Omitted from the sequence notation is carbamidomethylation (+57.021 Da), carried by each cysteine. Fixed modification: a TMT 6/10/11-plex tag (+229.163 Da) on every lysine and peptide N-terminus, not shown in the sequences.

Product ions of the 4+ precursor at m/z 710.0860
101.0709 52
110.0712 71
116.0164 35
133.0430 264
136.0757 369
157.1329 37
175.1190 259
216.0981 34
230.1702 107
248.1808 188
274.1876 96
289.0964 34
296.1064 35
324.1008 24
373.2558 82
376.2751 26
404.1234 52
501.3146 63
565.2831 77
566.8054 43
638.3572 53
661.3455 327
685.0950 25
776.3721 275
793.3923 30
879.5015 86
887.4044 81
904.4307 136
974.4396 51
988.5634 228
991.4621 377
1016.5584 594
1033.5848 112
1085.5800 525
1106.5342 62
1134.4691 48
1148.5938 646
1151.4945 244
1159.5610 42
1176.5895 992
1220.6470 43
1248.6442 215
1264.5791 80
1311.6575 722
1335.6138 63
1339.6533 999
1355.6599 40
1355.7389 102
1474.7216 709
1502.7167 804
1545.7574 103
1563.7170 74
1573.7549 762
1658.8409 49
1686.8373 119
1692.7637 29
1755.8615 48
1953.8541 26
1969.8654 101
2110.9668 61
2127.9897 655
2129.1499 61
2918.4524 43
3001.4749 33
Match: HRDLAGHCYYALCSQDCQVVR
ID confidence: 99%
Also possible: none close
Mods: only the fixed ones; Elemental formula: C116[13C]4H186N37[15N]O36S3; Calculated mass: 2836.3159 Da; Intensity explained: 79%; Backbone bonds with an ion: 16 of 20; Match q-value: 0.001; Protein match: Mucin-5AC (MUC5AC, P98088); Location: 4800-4820; Taxon: Homo sapiens; Measured neutral mass: 2836.315 Da
Ions assigned:
m/z 101.07: imm(Q)
m/z 110.07: imm(H)
m/z 133.04: imm(C(cam))
m/z 136.08: imm(Y)
m/z 175.12: y1
m/z 216.10: int SQ
m/z 230.17: cleaved tag
m/z 274.19: y2
m/z 289.10: int CQ
m/z 296.11: int CY-CO
m/z 324.10: int CY
m/z 373.26: y3
m/z 404.12: int QDC
m/z 501.31: y4
m/z 638.36: b3
m/z 661.35: y5
m/z 776.37: y6
m/z 879.50: b6
m/z 887.40: y7-NH3
m/z 904.43: y7
m/z 974.44: y8-NH3
m/z 988.56: a7
m/z 991.46: y8
m/z 1016.56: b7
m/z 1134.47: y9-NH3
m/z 1148.59: a8
m/z 1151.49: y9
m/z 1159.56: b8-NH3
m/z 1176.59: b8
m/z 1264.58: y10
m/z 1311.66: a9
m/z 1335.61: y11
m/z 1339.65: b9
m/z 1474.72: a10
m/z 1502.72: b10
m/z 1545.76: a11
m/z 1573.75: b11
m/z 1658.84: a12
m/z 1686.84: b12

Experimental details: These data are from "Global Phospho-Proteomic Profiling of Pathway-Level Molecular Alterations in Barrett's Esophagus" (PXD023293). organism=Homo sapiens. Recorded for this sample: material: esophageal biopsy; multiplexed: Barrett's esophagus, paired adjacent normal and non-Barrett's control biopsies. enzyme=trypsin. Analysis was carried out on Q Exactive HF-X. Peaks come from MaxQuant's processed lists, in which most multiply charged fragments are given as 1+.